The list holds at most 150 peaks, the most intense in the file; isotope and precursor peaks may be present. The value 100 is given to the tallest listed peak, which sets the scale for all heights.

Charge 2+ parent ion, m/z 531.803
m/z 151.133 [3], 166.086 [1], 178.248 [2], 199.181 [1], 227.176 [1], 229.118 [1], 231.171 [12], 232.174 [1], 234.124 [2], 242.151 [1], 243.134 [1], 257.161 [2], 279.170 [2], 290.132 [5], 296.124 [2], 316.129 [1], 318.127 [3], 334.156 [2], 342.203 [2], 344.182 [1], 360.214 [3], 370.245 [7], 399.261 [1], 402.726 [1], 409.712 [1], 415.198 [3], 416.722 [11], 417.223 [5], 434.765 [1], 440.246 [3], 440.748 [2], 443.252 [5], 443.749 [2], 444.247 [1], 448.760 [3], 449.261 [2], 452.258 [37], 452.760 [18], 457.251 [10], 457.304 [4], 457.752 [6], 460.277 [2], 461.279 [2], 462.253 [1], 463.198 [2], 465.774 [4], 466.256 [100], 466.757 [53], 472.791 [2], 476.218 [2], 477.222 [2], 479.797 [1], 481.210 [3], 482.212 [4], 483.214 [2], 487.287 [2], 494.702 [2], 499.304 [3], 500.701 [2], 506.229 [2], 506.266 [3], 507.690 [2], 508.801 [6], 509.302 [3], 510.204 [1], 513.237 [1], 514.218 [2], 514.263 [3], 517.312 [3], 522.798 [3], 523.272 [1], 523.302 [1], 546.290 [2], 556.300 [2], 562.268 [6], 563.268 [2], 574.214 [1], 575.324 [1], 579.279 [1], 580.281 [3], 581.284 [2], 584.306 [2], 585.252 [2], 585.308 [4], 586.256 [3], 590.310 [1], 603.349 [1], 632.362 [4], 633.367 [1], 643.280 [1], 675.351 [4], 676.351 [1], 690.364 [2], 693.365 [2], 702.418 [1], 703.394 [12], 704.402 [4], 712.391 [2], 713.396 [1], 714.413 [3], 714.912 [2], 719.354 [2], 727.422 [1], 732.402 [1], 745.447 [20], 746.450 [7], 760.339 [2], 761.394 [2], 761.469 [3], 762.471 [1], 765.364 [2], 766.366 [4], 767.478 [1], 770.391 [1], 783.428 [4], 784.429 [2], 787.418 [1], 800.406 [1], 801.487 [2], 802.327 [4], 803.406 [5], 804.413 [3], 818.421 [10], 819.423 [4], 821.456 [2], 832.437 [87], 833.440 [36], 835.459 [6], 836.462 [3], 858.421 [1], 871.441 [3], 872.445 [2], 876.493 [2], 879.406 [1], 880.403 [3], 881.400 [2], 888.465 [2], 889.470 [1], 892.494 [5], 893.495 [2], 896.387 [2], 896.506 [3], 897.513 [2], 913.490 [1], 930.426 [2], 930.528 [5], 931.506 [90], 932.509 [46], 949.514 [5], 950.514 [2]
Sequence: IGAKFWEVI [99%]
Modified residues: none
Elemental formula: C53H79N11O12
Monoisotopic mass: 1061.5910 Da
Bonds covered: 8 of 8
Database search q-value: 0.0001
Precursor neutral mass: 1061.591 Da
Residues the ladder does not order: none
Labelled peaks:
y2: 231.171
y3: 360.214
y4: 546.290
y5: 693.365
y6: 821.456
y7: 892.494
y8: 949.514
b3: 242.151
b4: 370.245
b5: 517.312
b6: 703.394
b7: 832.437
b7^2: 416.722
b8: 931.506
b8^2: 466.256
y3-H2O: 342.203
y5-H2O: 675.351
b5-H2O: 499.304
b8-H2O: 913.490
b8-H2O^2: 457.251
p-H2O^2: 522.798
internal-EV: 229.118
internal-GAK: 257.161
internal-WE: 316.129
internal-FW: 334.156
internal-WEV: 415.198
internal-KFW: 462.253
internal-FWE: 463.198
internal-FWEV: 562.268
y2 M+1: 232.174
b7^2 M+1: 417.223
b8-H2O^2 M+1: 457.752
b8^2 M+1: 466.757
p-H2O^2 M+1: 523.302
internal-FWEV M+1: 563.268
y5-H2O M+1: 676.351
b6 M+1: 704.402
b7 M+1: 833.440
y7 M+1: 893.495
b8 M+1: 932.509
y8 M+1: 950.514
Likely also present: WMLDKLTGV [z=2] - b2 318.127, y6 632.362, y7 745.447, b6 787.418, y8 876.493, b7 888.465

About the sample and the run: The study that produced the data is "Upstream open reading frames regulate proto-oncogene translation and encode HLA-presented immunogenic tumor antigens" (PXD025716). The sample comes from Homo sapiens. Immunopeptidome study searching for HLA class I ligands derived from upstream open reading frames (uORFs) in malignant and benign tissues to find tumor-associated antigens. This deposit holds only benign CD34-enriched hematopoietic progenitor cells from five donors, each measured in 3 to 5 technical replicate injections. Recorded for this sample: material: CD34-enriched hematopoietic progenitor cells from mobilized blood; clinical group: benign (no hematological malignancy); extract: HLA class I peptides (W6/32 immunoaffinity); method: nano-LC-MS/MS, Orbitrap Fusion Lumos, CID, positive. Digestion: none; peptides measured without protease treatment. Fragmentation method: CID.